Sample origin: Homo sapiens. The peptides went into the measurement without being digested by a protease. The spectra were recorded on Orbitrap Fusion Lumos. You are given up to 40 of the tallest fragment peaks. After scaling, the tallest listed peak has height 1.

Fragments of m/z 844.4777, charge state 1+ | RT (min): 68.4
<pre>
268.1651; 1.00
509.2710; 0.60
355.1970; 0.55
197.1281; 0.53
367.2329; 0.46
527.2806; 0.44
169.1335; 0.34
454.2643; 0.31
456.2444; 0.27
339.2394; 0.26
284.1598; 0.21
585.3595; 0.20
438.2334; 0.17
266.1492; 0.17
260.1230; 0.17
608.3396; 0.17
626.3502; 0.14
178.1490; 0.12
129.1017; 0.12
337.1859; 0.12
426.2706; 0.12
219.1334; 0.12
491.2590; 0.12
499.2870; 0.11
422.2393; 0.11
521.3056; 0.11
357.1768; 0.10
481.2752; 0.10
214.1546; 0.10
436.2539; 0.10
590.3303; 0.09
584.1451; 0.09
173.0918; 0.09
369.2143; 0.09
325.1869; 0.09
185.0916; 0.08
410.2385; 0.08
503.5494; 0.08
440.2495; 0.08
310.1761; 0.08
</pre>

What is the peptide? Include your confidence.
TASPVAVSL
Estimated confidence: secure
Also possible: none in contention

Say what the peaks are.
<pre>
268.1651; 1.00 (int(PVA))
509.2710; 0.60 (b6-H2O)
355.1970; 0.55 (int(ASPV))
197.1281; 0.53 (?)
367.2329; 0.46 (int(PVAV))
527.2806; 0.44 (b6)
169.1335; 0.34 (?)
454.2643; 0.31 (int(PVAVS))
456.2444; 0.27 (b5)
339.2394; 0.26 (?)
284.1598; 0.21 (int(SPV))
585.3595; 0.20 (y6)
438.2334; 0.17 (b5-H2O)
266.1492; 0.17 (int(SPV-H2O))
260.1230; 0.17 (b3)
608.3396; 0.17 (b7-H2O)
626.3502; 0.14 (b7)
178.1490; 0.12 (?)
129.1017; 0.12 (?)
337.1859; 0.12 (?)
426.2706; 0.12 (?)
219.1334; 0.12 (y2)
491.2590; 0.12 (?)
499.2870; 0.11 (a6)
422.2393; 0.11 (?)
521.3056; 0.11 (?)
357.1768; 0.10 (b4)
481.2752; 0.10 (?)
214.1546; 0.10 (?)
436.2539; 0.10 (?)
590.3303; 0.09 (?)
584.1451; 0.09 (?)
173.0918; 0.09 (b2)
369.2143; 0.09 (?)
325.1869; 0.09 (?)
185.0916; 0.08 (?)
410.2385; 0.08 (?)
503.5494; 0.08 (?)
440.2495; 0.08 (?)
310.1761; 0.08 (?)
</pre>